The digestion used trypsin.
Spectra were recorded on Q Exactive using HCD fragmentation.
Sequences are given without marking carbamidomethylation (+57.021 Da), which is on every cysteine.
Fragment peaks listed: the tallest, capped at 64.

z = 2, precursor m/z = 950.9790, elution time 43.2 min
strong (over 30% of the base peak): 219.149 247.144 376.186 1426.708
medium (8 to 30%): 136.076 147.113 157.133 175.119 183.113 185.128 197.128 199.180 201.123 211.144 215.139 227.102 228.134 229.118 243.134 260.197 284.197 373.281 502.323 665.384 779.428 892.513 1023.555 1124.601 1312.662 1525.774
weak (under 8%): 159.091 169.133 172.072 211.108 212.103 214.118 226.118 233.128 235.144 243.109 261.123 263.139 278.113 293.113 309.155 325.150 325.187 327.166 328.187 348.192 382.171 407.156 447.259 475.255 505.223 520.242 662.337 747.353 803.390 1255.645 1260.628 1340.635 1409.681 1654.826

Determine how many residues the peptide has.
16 residues.

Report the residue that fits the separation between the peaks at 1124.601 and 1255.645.
The residue matching the gap of 131.044 is methionine (M), residue mass 131.040.

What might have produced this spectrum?
FVEVNGMTMLNYEILK [99%]

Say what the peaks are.
147.113 y1
260.197 y2
373.281 y3
502.323 y4
665.384 y5
779.428 y6
892.513 y7
1023.555 y8
1124.601 y9
1255.645 y10
1312.662 y11
1426.708 y12
1525.774 y13
1654.826 y14
247.144 b2
376.186 b3
475.255 b4
1409.681 y12-NH3
219.149 a2
348.192 a3
447.259 a4
172.072 int. NG
201.123 int. VE-CO
211.108 int. VE-H2O
214.118 int. VN
215.139 int. EI-CO
228.134 int. LN
229.118 int. VE
243.134 int. EI
278.113 int. NY
293.113 int. YE
328.187 int. VEV
407.156 int. NYE
520.242 int. LNYE
136.076 imm Y

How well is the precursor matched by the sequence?
The m/z should be 950.9810 in theory, so the error is -2.1 ppm.

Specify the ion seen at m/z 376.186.
m/z 376.186 is identified as b3, representing the first 3 residues (FVE), charge 1+.